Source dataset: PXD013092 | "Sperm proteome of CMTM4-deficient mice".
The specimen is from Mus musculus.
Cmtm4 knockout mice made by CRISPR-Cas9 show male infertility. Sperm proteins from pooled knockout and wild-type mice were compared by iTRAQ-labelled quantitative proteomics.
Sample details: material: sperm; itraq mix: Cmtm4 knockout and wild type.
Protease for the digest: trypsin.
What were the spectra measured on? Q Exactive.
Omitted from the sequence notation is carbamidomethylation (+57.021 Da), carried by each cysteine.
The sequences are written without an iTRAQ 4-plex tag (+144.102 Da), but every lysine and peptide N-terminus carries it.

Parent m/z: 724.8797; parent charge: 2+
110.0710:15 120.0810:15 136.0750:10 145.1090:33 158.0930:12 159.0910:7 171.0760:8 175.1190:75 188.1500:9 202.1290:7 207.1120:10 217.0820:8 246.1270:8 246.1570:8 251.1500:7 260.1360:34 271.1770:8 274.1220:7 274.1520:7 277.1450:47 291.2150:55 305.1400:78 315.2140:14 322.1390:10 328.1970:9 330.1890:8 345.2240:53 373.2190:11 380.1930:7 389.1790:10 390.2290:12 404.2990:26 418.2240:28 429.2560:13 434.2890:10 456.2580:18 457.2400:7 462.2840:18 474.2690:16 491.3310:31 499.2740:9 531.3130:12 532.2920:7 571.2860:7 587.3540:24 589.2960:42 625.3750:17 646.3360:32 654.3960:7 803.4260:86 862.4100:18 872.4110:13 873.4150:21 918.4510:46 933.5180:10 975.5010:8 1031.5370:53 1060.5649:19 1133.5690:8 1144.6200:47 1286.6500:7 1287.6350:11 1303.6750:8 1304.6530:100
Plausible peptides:
1. CILDSELEGIR, very high
Mods: only the fixed ones | Molecular formula: C58[13C]3H105N16[15N]O21S | Calculated mass: 1447.7463 Da | Precursor error: -1.0 ppm | Matched intensity: 53% | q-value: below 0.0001 | Taxon: Mus musculus | Observed mass: 1447.745 Da
Explained peaks: 145.1090 -> tag ion, 158.0930 -> y1-NH3, 175.1190 -> y1, 217.0820 -> internal SE, 271.1770 -> y2-NH3, 277.1450 -> a1, 305.1400 -> b1, 328.1970 -> y3-NH3, 345.2240 -> y3, 390.2290 -> a2, 418.2240 -> b2, 456.2580 -> y4-H2O, 457.2400 -> y4-NH3, 474.2690 -> y4, 531.3130 -> b3, 587.3540 -> y5, 646.3360 -> b4, 803.4260 -> y7, 862.4100 -> b6, 918.4510 -> y8, 975.5010 -> b7, 1031.5370 -> y9, 1144.6200 -> y10